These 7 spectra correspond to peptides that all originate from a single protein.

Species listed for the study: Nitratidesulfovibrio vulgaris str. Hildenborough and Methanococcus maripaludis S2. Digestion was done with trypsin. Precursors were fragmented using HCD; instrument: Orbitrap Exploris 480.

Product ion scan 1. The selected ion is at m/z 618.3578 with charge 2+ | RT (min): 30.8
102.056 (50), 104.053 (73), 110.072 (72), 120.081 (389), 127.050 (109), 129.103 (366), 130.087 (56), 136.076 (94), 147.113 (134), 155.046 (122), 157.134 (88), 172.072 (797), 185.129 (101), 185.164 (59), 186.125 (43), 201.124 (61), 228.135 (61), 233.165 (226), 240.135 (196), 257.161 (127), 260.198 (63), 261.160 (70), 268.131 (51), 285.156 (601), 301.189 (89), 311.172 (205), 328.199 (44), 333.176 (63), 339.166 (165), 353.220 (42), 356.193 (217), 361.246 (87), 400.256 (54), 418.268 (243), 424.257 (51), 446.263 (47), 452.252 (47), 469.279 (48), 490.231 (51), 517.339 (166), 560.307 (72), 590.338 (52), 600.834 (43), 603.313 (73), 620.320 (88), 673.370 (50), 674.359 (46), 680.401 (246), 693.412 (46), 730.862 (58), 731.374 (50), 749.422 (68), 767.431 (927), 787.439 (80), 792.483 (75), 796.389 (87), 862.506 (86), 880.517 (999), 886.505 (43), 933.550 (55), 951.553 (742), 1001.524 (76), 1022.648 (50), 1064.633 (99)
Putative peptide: GNLALSYVGTLK (confident, 99%)
Peak assignments: y1-18 = 129.103, y1-17 = 130.087, immonium Y = 136.076, y1 = 147.113, b2-17 = 155.046, internal LA-28 = 157.134, b2 = 172.072, internal LA = 185.129, internal LS = 201.124, internal NL = 228.135, a3 = 257.161, y2 = 260.198, b3-17 = 268.131, b3 = 285.156, a4 = 328.199, b4-17 = 339.166, b4 = 356.193, y3 = 361.246, y4-18 = 400.256, y4 = 418.268, b5-17 = 452.252, b5 = 469.279, y5 = 517.339, y6 = 680.401, y7-18 = 749.422, y7 = 767.431, y8-18 = 862.506, y8 = 880.517, y9-18 = 933.550, y9 = 951.553, y10 = 1064.633

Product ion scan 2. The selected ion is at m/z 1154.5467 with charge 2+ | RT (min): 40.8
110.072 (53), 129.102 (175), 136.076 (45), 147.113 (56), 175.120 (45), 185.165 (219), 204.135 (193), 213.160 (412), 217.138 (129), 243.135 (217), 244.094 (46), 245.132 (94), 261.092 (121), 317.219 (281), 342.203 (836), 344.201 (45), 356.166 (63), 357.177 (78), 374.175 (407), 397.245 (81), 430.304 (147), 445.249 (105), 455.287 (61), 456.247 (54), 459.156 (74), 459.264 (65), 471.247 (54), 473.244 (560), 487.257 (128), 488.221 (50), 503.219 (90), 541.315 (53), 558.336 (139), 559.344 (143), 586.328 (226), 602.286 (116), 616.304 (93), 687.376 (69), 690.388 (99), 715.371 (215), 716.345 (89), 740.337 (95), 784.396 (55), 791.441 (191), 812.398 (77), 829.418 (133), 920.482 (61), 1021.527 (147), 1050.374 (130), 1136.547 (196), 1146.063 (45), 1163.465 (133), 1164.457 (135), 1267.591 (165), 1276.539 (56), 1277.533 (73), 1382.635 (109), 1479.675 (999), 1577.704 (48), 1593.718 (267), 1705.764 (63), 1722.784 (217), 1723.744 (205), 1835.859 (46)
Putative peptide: VLEMIENPDMDTETMEILGK (confident, 99%)
Peak assignments: y1-18 = 129.102, y1 = 147.113, a2 = 185.165, y2 = 204.135, b2 = 213.160, internal MI-28 = 217.138, internal LE = 243.135, internal EN = 244.094, internal MI = 245.132, internal EM = 261.092, y3 = 317.219, b3 = 342.203, internal LEM-18 = 356.166, internal IEN = 357.177, internal LEM = 374.175, y4 = 430.304, a4 = 445.249, internal PDMD = 459.156, b4 = 473.244, internal LEMI = 487.257, internal MIEN = 488.221, internal EMIE = 503.219, a5 = 558.336, y5 = 559.344, b5 = 586.328, a6 = 687.376, y6 = 690.388, b6 = 715.371, y13^2 = 740.337, y7 = 791.441, b7 = 829.418, y8 = 920.482, y9 = 1021.527, y10 = 1136.547, y11 = 1267.591, y13 = 1479.675, y14 = 1593.718, y16 = 1835.859

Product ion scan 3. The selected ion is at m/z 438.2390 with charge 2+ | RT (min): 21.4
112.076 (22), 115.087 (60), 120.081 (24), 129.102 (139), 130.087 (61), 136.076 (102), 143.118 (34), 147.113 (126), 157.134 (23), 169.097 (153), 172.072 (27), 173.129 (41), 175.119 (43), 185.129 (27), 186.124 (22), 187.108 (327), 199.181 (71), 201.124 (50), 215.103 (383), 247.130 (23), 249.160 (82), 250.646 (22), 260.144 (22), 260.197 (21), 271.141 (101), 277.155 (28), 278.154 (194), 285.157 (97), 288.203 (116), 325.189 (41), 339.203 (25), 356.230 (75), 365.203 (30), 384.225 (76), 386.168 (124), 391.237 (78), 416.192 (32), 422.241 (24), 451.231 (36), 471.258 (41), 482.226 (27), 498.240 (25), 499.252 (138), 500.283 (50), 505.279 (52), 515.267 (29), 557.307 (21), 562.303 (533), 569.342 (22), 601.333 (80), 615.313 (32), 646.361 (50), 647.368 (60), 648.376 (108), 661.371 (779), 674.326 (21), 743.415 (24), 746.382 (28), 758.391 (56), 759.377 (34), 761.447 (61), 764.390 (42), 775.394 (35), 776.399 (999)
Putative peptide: VDVGNIMK (confident, 99%)
Peak assignments: y1-18 = 129.102, y1-17 = 130.087, y1 = 147.113, internal GN = 172.072, a2 = 187.108, b2 = 215.103, y2-18 = 260.144, internal VGN = 271.141, y2 = 278.154, internal GNI = 285.157, internal VGNI = 384.225, internal DVGN = 386.168, y3 = 391.237, y4 = 505.279, y5 = 562.303, y6 = 661.371, y7-18 = 758.391, y7-17 = 759.377, y7 = 776.399

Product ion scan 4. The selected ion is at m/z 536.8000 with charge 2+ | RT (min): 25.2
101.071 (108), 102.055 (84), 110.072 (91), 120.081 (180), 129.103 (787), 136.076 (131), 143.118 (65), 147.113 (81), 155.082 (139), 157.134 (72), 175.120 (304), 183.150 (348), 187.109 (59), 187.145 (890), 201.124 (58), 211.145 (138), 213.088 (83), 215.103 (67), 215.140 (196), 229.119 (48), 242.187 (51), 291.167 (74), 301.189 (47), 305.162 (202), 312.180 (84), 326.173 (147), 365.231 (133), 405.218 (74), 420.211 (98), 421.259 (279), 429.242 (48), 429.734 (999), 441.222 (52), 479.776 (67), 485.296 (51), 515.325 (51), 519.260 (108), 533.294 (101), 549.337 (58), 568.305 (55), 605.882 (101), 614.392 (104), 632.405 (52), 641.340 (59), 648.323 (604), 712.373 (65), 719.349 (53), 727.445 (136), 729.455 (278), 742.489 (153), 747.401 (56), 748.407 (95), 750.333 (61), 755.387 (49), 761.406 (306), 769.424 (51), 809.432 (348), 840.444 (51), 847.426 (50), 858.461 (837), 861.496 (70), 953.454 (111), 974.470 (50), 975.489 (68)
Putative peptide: TLPIDIEGSK (confident, 99%)
Peak assignments: immonium E = 102.055, y1-18 = 129.103, y1 = 147.113, internal LP-28 = 183.150, a2 = 187.145, internal ID-28 = 201.124, internal LP = 211.145, b2 = 215.140, internal ID = 229.119, y3 = 291.167, internal PID = 326.173, y4 = 420.211, y8^2 = 429.734, y5 = 533.294, y6 = 648.323, y7 = 761.406, y8-18 = 840.444, y8 = 858.461
Another precursor seems to contribute: VDEKDYIEVLKPASIEHR [z=4] - y1 = 175.120, b2 = 215.103, y2 = 312.180, y3 = 441.222, y5 = 641.340, y6 = 712.373, b6 = 750.333, y7 = 809.432

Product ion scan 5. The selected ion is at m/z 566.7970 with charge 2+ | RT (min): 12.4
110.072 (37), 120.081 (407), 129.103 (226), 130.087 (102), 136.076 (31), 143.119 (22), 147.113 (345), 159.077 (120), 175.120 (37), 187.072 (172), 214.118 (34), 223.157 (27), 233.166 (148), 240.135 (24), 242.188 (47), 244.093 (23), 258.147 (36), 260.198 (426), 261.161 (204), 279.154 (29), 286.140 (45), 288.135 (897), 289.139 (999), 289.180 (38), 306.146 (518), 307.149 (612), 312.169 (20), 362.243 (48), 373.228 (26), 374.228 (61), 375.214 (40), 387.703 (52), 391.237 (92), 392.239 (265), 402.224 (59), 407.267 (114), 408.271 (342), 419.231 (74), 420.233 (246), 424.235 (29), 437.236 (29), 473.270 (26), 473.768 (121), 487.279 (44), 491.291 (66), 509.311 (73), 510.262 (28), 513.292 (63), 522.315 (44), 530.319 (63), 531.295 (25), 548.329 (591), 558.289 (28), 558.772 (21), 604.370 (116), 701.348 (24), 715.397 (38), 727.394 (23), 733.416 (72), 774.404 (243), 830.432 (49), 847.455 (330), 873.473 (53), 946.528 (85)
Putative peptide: DAVNEIEKSK (confident, 99%)
Peak assignments: y1-18 = 129.103, y1-17 = 130.087, y1 = 147.113, a2 = 159.077, b2 = 187.072, a3 = 258.147, b3 = 286.140, y3 = 362.243, y7^2 = 424.235, y4-18 = 473.270, y8^2 = 473.768, y4 = 491.291, prec-17^2 = 558.289, y5 = 604.370, y6-18 = 715.397, y6 = 733.416, y7-17 = 830.432, y7 = 847.455, y8 = 946.528

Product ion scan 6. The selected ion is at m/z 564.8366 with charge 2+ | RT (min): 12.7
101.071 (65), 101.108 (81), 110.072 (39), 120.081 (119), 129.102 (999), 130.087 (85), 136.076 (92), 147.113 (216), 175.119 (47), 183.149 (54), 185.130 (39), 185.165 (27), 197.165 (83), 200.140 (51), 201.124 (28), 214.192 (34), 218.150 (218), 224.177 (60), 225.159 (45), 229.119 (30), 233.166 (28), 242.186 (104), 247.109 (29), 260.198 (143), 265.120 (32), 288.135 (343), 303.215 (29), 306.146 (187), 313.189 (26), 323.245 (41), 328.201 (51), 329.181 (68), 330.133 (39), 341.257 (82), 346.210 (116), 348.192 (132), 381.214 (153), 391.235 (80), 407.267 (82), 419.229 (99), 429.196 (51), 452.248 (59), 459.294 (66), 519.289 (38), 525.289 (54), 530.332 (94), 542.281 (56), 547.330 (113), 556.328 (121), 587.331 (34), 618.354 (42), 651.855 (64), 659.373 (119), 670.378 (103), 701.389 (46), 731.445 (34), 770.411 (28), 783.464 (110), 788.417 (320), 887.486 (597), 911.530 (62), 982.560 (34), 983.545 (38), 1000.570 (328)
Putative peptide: KLVEEAIQAK (confident, 99%)
Peak assignments: immonium Q = 101.071, a1 = 101.108, y1-18 = 129.102, y1-17 = 130.087, y1 = 147.113, internal AI = 185.130, y2-18 = 200.140, y2-17 = 201.124, a2 = 214.192, y2 = 218.150, b2-18 = 224.177, b2-17 = 225.159, internal VE = 229.119, b2 = 242.186, internal AIQ = 313.189, b3-18 = 323.245, y3-18 = 328.201, y3-17 = 329.181, internal EEA = 330.133, b3 = 341.257, y3 = 346.210, internal VEEA = 429.196, y4 = 459.294, y5 = 530.332, prec-17^2 = 556.328, y6 = 659.373, b6 = 670.378, y7-18 = 770.411, b7 = 783.464, y7 = 788.417, y8 = 887.486, b8 = 911.530, b9 = 982.560, y9-17 = 983.545, y9 = 1000.570

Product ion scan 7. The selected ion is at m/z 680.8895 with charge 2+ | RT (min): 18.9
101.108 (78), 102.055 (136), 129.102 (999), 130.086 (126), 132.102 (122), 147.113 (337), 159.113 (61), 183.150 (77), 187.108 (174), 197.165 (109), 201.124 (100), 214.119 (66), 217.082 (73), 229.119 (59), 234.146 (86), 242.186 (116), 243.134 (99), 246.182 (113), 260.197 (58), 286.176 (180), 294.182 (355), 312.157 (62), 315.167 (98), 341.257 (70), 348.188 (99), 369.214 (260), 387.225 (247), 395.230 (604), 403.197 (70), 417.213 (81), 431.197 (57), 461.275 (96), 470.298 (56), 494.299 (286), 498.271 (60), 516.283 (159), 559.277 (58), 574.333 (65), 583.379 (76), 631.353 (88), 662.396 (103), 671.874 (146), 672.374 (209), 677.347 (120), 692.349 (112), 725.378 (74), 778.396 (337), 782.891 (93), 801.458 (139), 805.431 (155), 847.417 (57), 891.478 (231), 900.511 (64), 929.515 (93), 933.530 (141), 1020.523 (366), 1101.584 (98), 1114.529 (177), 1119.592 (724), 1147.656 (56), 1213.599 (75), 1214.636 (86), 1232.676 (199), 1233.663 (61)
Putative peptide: KIVEITSELNSK (confident, 99%)
Peak assignments: a1 = 101.108, immonium E = 102.055, y1-18 = 129.102, y1-17 = 130.086, y1 = 147.113, y2 = 234.146, b2 = 242.186, internal LNS = 315.167, b3 = 341.257, y3 = 348.188, y4 = 461.275, b4 = 470.298, b5 = 583.379, prec-17^2 = 672.374, y6 = 677.347, y7 = 778.396, y8 = 891.478, b8 = 900.511, y9 = 1020.523, y10-18 = 1101.584, y10 = 1119.592, y11 = 1232.676

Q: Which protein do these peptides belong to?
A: Phosphoesterase, RecJ-like:TrkA-N:Phosphoesterase, DHHA1 (MMP0285, Q6M0I5, Methanococcus maripaludis).

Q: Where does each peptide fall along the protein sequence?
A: KIVEITSELNSK (78-89), DAVNEIEKSK (122-131), TLPIDIEGSK (247-256), VLEMIENPDMDTETMEILGK (340-359), GNLALSYVGTLK (369-380), VDVGNIMK (422-429), KLVEEAIQAK (461-470).

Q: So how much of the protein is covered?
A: 82 of 486 residues; coverage 17%.